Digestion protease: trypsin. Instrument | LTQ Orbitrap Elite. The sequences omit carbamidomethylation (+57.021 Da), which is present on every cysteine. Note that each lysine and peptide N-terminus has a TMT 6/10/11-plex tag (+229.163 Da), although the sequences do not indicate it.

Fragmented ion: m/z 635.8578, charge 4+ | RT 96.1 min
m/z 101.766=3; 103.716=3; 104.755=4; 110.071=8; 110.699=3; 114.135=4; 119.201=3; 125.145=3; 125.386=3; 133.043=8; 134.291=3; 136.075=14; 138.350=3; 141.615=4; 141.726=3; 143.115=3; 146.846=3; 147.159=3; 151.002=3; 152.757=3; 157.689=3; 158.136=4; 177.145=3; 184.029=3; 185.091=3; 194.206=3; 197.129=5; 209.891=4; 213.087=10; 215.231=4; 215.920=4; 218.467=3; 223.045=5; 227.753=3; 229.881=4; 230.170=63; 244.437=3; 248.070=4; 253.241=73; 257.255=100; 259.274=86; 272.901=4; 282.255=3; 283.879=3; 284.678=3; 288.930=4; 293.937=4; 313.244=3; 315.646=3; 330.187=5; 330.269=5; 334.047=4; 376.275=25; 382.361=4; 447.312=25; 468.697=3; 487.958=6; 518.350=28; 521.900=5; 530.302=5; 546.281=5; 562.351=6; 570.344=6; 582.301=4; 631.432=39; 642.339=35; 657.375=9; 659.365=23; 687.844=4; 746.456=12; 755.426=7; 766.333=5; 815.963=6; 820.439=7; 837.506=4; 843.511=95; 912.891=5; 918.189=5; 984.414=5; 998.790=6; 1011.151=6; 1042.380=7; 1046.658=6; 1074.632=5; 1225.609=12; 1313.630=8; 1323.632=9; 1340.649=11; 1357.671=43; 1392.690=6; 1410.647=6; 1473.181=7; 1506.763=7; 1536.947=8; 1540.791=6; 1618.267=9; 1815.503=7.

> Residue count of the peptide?
Residue count: 17.

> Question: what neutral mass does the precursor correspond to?
Neutral mass = 4 × (m/z − 1.00728) = 2539.402 Da.

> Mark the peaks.
y1 (376.275), y2 (447.312), y3 (518.350), y4 (631.432), y5 (746.456), y6 (843.511), b4 (659.365), b4^2+ (330.187), b10 (1340.649), b4-NH3 (642.339), b5-NH3 (755.426), b10-NH3 (1323.632), internal-KPD (570.344), internal-SKPD (657.375), C(cam) immonium (133.043), Y immonium (136.075), whole tag (230.170)

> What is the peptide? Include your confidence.
RTGDIASCYSKPDLAAK [almost certain]

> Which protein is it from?
UDP-glucose 4-epimerase (MGAL_10B002216, A0A8B6EYS4), residues 323 to 339.

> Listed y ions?
y1, y2, y3, y4, y5 and y6.